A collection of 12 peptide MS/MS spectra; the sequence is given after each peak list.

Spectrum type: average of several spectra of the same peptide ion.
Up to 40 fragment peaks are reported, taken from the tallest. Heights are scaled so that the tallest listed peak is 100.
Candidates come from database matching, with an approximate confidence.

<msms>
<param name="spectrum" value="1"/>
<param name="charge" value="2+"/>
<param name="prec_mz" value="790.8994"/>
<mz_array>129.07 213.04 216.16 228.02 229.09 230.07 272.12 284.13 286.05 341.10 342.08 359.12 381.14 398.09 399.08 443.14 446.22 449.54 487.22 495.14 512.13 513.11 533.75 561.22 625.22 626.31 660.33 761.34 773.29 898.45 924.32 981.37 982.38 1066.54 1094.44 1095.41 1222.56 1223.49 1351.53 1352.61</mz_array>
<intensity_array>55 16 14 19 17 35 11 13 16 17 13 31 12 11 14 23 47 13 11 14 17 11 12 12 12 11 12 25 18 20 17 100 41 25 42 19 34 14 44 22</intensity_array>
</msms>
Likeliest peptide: TKEQLGYTVDSSPR
Match confidence: confident, 99%
Lower-ranked matches: n/a
Explained intensity: 62%
Peak identities: y9 at 981.37, y4 at 446.22, y12 at 1351.53, y10 at 1094.44, y9 M+1 at 982.38, b2 at 230.07, y11 at 1222.56, y3 or b3 at 359.12, y7 at 761.34, y12 M+1 at 1352.61, y10 M+1 at 1095.41, y8 at 924.32, b3-H2O or y3-H2O at 341.10, b2-NH3 at 213.04, y11 M+1 at 1223.49, y7^2+ at 381.14, y6 at 660.33, y5 at 561.22, y2 at 272.12, b4 at 487.22

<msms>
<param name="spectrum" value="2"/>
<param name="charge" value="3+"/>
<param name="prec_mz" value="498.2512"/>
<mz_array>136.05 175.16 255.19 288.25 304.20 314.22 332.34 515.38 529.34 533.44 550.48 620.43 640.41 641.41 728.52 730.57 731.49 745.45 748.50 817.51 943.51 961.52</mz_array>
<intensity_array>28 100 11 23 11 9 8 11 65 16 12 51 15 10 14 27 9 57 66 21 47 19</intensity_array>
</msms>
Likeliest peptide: RN[+0.9840]GLSESESFPLR
Match confidence: fairly confident, 90%
Lower-ranked matches: n/a
Explained intensity: 69%
Peak identities: y1 at 175.16, y6 at 748.50, b5 at 529.34, b7 at 745.45, b9-H2O at 943.51, y2 at 288.25, y7-H2O at 817.51, b9 at 961.52, b6-H2O at 640.41, b2-NH3 at 255.19, y4-NH3 at 515.38

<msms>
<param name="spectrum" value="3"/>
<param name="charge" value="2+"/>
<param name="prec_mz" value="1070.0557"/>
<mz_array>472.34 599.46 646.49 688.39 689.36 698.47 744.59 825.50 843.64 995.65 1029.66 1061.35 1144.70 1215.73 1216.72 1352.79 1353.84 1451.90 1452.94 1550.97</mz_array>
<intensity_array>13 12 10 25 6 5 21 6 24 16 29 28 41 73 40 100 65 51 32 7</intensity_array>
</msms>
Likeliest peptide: VASDDTVVHADSVVVATGAVAR
Match confidence: fairly confident, 90%
Lower-ranked matches: n/a
Explained intensity: 96%
Peak identities: y14 at 1352.79, y13 at 1215.73, y14 M+1 at 1353.84, y15 at 1451.90, y12 at 1144.70, y13 M+1 at 1216.72, y15 M+1 at 1452.94, y11 at 1029.66, prec-H2O^2+ at 1061.35, b7 at 688.39, y9 at 843.64, y8 at 744.59, b10 at 995.65, b12^2+ or y13-H2O^2+ at 599.46, y16 at 1550.97, b7 M+1 at 689.36, y9-H2O at 825.50, b14^2+ at 698.47

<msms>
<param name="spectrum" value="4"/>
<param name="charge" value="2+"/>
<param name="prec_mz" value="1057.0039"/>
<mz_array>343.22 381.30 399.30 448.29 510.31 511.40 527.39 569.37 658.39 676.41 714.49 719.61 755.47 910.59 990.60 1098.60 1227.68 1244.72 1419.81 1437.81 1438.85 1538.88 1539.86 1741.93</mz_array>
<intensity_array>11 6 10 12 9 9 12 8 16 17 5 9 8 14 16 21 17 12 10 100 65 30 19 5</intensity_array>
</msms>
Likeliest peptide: TAAEAMTPIESTFSLDVDSK
Match confidence: fairly confident, 90%
Lower-ranked matches: n/a
Explained intensity: 77%
Peak identities: y13 at 1437.81, y13 M+1 at 1438.85, y14 at 1538.88, y10 at 1098.60, y14 M+1 at 1539.86, y11 at 1227.68, b7 or y6 at 676.41, b7-H2O or y6-H2O at 658.39, y8 at 910.59, y4 at 448.29, y13-H2O or b14-H2O at 1419.81, y13^2+ at 719.61, b8-H2O at 755.47

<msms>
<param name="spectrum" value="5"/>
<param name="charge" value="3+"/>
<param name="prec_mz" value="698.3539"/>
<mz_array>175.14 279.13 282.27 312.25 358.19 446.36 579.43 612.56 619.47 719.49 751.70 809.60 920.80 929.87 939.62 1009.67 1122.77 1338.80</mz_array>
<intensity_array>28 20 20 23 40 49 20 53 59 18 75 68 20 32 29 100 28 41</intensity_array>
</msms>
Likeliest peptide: SM[+15.9949]EEVYDTLAEHLLSVLK
Match confidence: fairly confident, 90%
Lower-ranked matches: n/a
Explained intensity: 62%
Peak identities: y9 at 1009.67, y13^2+ at 751.70, y7 at 809.60, y11^2+ at 612.56, y4 at 446.36, y12 at 1338.80, y16^2+ at 929.87, y10 at 1122.77

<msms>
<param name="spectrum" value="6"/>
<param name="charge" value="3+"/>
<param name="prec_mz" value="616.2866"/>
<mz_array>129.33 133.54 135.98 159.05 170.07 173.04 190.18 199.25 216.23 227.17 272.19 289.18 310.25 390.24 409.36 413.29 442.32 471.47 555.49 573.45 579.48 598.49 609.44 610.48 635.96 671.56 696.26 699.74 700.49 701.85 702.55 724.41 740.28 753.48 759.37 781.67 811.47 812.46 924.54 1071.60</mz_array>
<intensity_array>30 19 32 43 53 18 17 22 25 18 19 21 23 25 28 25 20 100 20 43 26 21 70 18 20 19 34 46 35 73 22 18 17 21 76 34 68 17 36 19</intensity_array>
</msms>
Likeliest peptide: SQTADGDTFISDPVHEK
Match confidence: fairly confident, 90%
Lower-ranked matches: n/a
Explained intensity: 25%
Peak identities: y5 at 609.44, y7 at 811.47, y8 at 924.54, y3 at 413.29, b2 at 216.23, a3 at 289.18, y9 at 1071.60, y6 at 724.41, y5 M+1 at 610.48, y7 M+1 at 812.46

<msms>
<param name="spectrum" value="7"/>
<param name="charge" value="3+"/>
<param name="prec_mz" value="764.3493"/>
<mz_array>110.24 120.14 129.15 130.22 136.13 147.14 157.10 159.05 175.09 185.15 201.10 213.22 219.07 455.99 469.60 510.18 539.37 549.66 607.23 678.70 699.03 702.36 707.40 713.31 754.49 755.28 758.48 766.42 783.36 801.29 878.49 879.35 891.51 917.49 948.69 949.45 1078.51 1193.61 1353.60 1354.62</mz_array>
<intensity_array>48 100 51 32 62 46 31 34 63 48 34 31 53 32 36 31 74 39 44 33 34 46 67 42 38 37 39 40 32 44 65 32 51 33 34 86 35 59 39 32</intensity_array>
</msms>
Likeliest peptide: VGTHN[+0.9840]GSFHC[+57.0215]DEALGC[+57.0215]FLIR
Match confidence: confident, 99%
Lower-ranked matches: n/a
Explained intensity: 60%
Peak identities: immonium F at 120.14, y8 at 949.45, b13^2+ at 707.40, y7 at 878.49, y1 at 175.09, y10 at 1193.61, a2 at 129.15, y15^2+ at 891.51, immonium H at 110.24, b11^2+ at 607.23, b8 at 801.29, y11 at 1353.60, b10^2+ at 549.66, prec-H2O^3+ at 758.48, b9^2+ at 469.60, y9 at 1078.51, y3^2+ at 201.10, y17^3+ at 678.70, y11 M+1 at 1354.62, b8-H2O or b15-H2O^2+ at 783.36, y7 M+1 at 879.35, b5 at 510.18, b2 at 157.10

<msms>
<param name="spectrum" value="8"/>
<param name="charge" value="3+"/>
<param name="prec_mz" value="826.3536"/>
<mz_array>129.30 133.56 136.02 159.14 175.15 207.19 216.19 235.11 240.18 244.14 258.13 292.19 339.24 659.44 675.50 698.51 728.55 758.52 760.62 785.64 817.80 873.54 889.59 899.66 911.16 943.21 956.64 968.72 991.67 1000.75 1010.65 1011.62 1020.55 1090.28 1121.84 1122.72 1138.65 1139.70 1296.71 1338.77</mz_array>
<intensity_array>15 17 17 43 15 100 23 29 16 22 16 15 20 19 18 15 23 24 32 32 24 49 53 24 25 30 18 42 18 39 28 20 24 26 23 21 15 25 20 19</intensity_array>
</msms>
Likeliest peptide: SFGWDSYDSFM[+15.9949]QHDVQELNR
Match confidence: confident, 99%
Lower-ranked matches: n/a
Explained intensity: 51%
Peak identities: a2 at 207.19, y7 at 873.54, immonium W at 159.14, y16^2+ at 1000.75, y12^2+ at 760.62, y15^2+ at 943.21, b2 at 235.11, y8 at 1010.65, y13^2+ at 817.80, y6 at 758.52, y14^2+ at 899.66, y8 M+1 at 1011.62, y5 at 659.44, y16-H2O^2+ at 991.67, immonium Y at 136.02, y1 at 175.15, b3 at 292.19, y9 at 1138.65

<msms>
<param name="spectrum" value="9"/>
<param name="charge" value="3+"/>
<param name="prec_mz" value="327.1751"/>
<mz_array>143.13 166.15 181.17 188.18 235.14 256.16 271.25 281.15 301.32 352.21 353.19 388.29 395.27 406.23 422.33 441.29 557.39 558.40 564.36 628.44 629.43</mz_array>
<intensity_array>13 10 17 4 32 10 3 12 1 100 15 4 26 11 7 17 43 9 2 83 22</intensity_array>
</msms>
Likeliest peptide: VDHAVWPR
Match confidence: fairly confident, 85%
Lower-ranked matches: n/a
Explained intensity: 64%
Peak identities: b3 at 352.21, y5 at 628.44, y4 at 557.39, y5 M+1 at 629.43, b3 M+1 at 353.19, y6^3+ at 256.16, y4 M+1 at 558.40

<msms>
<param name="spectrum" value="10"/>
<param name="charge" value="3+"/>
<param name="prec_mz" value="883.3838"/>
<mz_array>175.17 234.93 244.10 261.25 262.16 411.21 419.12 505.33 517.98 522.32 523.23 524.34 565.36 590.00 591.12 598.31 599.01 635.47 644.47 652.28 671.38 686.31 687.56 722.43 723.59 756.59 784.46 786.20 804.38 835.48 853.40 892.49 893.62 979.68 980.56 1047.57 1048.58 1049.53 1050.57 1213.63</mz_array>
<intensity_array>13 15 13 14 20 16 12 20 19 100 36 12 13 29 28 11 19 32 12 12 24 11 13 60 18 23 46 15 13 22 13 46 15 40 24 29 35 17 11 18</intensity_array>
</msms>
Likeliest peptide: SRS[+79.9663]PYLSNM[+15.9949]SSESM[+15.9949]SGLSLPYSR
Match confidence: fairly confident, 85%
Lower-ranked matches: n/a
Explained intensity: 65%
Peak identities: y4 at 522.32, y6 at 722.43, y8 at 892.49, b6 at 784.46, y9 at 979.68, y4 M+1 at 523.23, y5 at 635.47, b5 at 671.38, y9 M+1 at 980.56, y7 at 835.48, y4-NH3 at 505.33, y2 at 262.16, b9-H3PO4^2+ at 517.98, y6 M+1 at 723.59, y11 at 1213.63, b3 at 411.21, y8 M+1 at 893.62, y1 at 175.17, b2 at 244.10, b7-H2O at 853.40, y11-H2O^2+ at 598.31

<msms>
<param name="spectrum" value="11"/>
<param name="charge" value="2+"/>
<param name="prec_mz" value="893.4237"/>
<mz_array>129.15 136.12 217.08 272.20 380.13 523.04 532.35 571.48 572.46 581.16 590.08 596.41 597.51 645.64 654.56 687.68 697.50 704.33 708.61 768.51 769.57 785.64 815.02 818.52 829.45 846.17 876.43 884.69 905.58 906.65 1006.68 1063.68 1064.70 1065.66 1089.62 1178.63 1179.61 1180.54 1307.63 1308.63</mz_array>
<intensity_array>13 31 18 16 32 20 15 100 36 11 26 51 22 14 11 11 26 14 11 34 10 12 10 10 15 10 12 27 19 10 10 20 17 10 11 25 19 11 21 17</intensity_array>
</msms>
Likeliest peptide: SEYVEN[+0.9840]GTHATPVQPR
Match confidence: confident, 99%
Lower-ranked matches: n/a
Explained intensity: 62%
Peak identities: y5 at 596.41, y7 at 768.51, b3 at 380.13, immonium Y at 136.12, prec-H2O^2+ at 884.69, y11^2+ at 590.08, y6 at 697.50, y11 at 1178.63, y5 M+1 at 597.51, y12 at 1307.63, y10 at 1063.68, y8 at 905.58, y11 M+1 at 1179.61, b2 at 217.08, y10 M+1 at 1064.70, y12 M+1 at 1308.63, y2 at 272.20, y10^2+ at 532.35, y14^2+ at 785.64, y12^2+ at 654.56, b10 at 1089.62, y9 at 1006.68, y8 M+1 at 906.65, y7 M+1 at 769.57

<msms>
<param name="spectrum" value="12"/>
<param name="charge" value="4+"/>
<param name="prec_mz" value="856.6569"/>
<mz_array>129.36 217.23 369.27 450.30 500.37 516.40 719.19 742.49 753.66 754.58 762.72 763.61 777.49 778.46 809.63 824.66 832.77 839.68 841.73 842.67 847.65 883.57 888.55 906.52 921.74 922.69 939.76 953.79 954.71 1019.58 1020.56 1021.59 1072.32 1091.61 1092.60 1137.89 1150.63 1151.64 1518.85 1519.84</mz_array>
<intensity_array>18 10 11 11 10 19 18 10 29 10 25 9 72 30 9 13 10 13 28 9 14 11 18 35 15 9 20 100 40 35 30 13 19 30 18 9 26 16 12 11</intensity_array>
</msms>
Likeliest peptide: RLMDYGFHAPTM[+15.9949]SWPVPGTLMIEPTESESK
Match confidence: fairly confident, 85%
Lower-ranked matches: n/a
Explained intensity: 63%
Peak identities: b16^2+ at 953.79, y7 at 777.49, y8 at 906.52, y9 at 1019.58, b9 at 1091.61, y7 M+1 at 778.46, y10 at 1150.63, b13^2+ at 762.72, b4 at 516.40, b19-H2O^2+ at 1072.32, b12^2+ at 719.19, b9 M+1 at 1092.60, y8-H2O at 888.55, y10 M+1 at 1151.64, y14 at 1518.85, y14 M+1 at 1519.84, y4 at 450.30, b7 at 883.57, y2-NH3 at 217.23, b20^2+ at 1137.89, y15^2+ at 809.63

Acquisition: The sample was sourced from Zea mays. Ion dissociation was performed by HCD. Fragments were measured at unit resolution, so match them within 0.5 m/z.